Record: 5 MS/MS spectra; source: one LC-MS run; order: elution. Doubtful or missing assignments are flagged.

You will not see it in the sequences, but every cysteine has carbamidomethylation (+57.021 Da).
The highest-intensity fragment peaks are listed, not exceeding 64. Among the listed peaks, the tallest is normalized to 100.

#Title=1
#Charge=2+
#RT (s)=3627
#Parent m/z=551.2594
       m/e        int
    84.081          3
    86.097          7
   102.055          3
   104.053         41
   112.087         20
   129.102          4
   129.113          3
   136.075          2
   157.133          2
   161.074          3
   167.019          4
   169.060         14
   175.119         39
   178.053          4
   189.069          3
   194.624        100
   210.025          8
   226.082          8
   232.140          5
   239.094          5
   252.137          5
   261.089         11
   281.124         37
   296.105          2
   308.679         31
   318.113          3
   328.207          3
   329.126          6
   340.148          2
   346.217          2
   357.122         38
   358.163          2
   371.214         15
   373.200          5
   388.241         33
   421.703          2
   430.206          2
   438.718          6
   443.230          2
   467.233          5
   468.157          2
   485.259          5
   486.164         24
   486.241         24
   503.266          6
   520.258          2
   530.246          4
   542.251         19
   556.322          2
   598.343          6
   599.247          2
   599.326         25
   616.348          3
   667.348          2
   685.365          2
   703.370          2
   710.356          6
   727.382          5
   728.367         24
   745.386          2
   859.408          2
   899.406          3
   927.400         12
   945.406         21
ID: AN[Ammonia-loss]GMELDGRR (moderate)
Ion assignments: 86.10 -> imm. L/I, 102.06 -> imm. E, 104.05 -> imm. M, 112.09 -> imm. R-NH3, 129.11 -> imm. R, 161.07 -> internal GM-CO, 169.06 -> b2, 175.12 -> y1, 189.07 -> internal GM, 226.08 -> b3, 261.09 -> internal ME, 308.68 -> y5++, 318.11 -> internal GME, 329.13 -> a4, 357.12 -> b4, 371.21 -> y3-NH3, 373.20 -> y6++, 388.24 -> y3, 430.21 -> y7-NH3++, 438.72 -> y7++, 467.23 -> y8++, 468.16 -> b5-H2O, 485.26 -> y4-H2O, 486.16 -> b5, 486.24 -> y4-NH3, 503.27 -> y4, 542.25 -> precursor-H2O++, 598.34 -> y5-H2O, 599.25 -> b6, 599.33 -> y5-NH3, 616.35 -> y5, 727.38 -> y6-H2O, 728.37 -> y6-NH3, 745.39 -> y6, 859.41 -> y7-NH3, 899.41 -> a9, 927.40 -> b9

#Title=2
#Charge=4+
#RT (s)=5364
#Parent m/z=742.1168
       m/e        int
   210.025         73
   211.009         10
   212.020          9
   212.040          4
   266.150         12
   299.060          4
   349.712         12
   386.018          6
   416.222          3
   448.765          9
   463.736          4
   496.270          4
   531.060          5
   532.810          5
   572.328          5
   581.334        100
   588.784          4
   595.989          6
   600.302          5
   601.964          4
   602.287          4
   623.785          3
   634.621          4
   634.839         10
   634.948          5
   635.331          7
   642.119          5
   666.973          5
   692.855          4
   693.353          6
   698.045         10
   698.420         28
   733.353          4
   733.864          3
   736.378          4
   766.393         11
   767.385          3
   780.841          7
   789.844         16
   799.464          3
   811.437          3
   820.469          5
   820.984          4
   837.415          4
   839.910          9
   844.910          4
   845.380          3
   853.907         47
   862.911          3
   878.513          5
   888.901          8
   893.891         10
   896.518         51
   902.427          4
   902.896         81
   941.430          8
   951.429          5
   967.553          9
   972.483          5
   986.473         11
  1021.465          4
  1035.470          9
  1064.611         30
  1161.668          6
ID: SATRPSPS[Phospho]PERSSTGPEPPAPTPLLAER (moderate); else SATRPS[Phospho]PSPERSSTGPEPPAPTPLLAER (very weak)
The peaks do not settle the modification site.
Ion assignments, assuming the first: 266.15 -> internal PPA, 349.71 -> y6++, 416.22 -> b4, 448.77 -> y8++, 532.81 -> y10++, 572.33 -> y11-H2O++, 581.33 -> y11++, 600.30 -> b6, 623.79 -> b11++, 634.62 -> b18+++, 666.97 -> b19+++, 698.42 -> y6, 766.39 -> b8-H3PO4, 780.84 -> b15-H2O++, 789.84 -> b15++, 799.46 -> y7, 853.91 -> b17-H3PO4++, 878.51 -> y8-H2O, 893.89 -> b17-H2O++, 896.52 -> y8, 902.43 -> b18-H3PO4++, 902.90 -> b17++, 951.43 -> b18++, 967.55 -> y9, 986.47 -> b20-H3PO4++, 1035.47 -> b20++, 1064.61 -> y10, 1161.67 -> y11

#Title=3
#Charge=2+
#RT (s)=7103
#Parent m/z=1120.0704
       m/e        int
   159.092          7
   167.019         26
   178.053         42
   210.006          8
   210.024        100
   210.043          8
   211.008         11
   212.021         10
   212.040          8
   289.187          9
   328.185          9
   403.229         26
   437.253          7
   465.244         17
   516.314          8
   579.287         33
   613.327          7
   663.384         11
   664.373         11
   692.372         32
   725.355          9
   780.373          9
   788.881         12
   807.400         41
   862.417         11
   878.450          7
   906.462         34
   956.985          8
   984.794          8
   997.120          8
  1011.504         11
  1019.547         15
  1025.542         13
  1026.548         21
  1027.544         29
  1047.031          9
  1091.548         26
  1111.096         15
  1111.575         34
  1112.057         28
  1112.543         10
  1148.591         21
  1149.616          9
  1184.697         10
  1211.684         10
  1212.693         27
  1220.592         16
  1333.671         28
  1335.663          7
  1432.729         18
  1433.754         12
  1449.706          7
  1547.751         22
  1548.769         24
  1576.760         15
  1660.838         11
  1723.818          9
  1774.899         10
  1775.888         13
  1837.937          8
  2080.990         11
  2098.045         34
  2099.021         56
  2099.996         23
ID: LGE[Methyl]HNIEVLEGNEQFINAAK (weak); else LGEHNIE[Methyl]VLEGNEQFINAAK (very weak)
The peaks do not settle the modification site.
Ion assignments, assuming the first: 289.19 -> y3, 403.23 -> y4, 516.31 -> y5, 663.38 -> y6, 780.37 -> b14-NH3++, 788.88 -> b14++, 807.40 -> b7, 862.42 -> b15++, 906.46 -> b8, 1011.50 -> b18++, 1019.55 -> b9, 1047.03 -> b19++, 1091.55 -> y10, 1111.58 -> precursor-NH3++, 1148.59 -> b10, 1220.59 -> y11, 1333.67 -> y12, 1432.73 -> y13, 1548.77 -> a14, 1576.76 -> b14, 1723.82 -> b15

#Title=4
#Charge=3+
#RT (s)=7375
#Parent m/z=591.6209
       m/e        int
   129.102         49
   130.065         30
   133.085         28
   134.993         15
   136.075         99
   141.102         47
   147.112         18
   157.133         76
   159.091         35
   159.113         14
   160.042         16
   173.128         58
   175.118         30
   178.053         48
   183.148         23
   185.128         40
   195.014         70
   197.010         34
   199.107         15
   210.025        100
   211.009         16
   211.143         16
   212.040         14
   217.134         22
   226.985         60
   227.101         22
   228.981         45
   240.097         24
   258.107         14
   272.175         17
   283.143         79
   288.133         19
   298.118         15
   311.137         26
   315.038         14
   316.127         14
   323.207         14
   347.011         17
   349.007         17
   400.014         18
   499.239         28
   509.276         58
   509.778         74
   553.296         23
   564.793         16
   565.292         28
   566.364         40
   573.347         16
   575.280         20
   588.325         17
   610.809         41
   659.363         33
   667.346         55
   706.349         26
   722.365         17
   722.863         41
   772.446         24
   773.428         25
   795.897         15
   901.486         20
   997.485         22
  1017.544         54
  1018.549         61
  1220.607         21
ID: FYEWEPFAEVKGNR isolated at M+1 (moderate)
Ion assignments: 136.08 -> imm. Y, 159.09 -> imm. W, 175.12 -> y1, 283.14 -> a2, 311.14 -> b2, 509.28 -> y9++, 509.78 -> y9++ isotope, 564.79 -> y10-H2O++, 565.29 -> y10-H2O++ isotope, 573.35 -> y5, 773.43 -> y7, 1017.54 -> y9, 1018.55 -> y9 isotope

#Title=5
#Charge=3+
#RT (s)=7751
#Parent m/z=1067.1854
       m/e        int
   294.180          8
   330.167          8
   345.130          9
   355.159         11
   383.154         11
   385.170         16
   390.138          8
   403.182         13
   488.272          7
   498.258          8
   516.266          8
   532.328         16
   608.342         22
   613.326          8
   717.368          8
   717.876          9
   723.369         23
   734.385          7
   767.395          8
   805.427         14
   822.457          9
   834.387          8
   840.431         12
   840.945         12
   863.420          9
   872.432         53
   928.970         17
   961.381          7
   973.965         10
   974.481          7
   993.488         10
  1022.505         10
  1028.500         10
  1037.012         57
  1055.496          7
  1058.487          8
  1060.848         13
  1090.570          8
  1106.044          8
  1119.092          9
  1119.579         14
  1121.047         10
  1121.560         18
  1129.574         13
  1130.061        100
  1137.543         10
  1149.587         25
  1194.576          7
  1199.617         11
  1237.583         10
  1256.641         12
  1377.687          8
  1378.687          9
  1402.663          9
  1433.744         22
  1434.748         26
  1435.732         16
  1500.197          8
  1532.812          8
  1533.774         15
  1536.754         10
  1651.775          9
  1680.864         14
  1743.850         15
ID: AKENDENCGPTTTVFVGN[Deamidated]ISEKASDMLIR isolated at M+2 (moderate); else AKENDENCGPTTTVFVGNISEKASDMLIR isolated at M+3 (very weak)
Either deamidation, or the instrument picked a heavier isotope.
Taxon: Homo sapiens
Ion assignments, assuming the first: 330.17 -> internal ISE, 532.33 -> y4, 717.37 -> y6-NH3, 717.88 -> y13++, 734.39 -> y6, 767.40 -> y14++, 805.43 -> y7, 840.95 -> y15++, 961.38 -> b8, 1060.85 -> precursor-NH3+++, 1090.57 -> y20++, 1119.09 -> y21++, 1149.59 -> y10, 1377.69 -> y12, 1378.69 -> y12 isotope, 1434.75 -> y13, 1533.77 -> y14, 1680.86 -> y15

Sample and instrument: Species in the dataset: Homo sapiens and Mus musculus. Proteolysis was carried out with trypsin. The spectra were recorded on Q Exactive.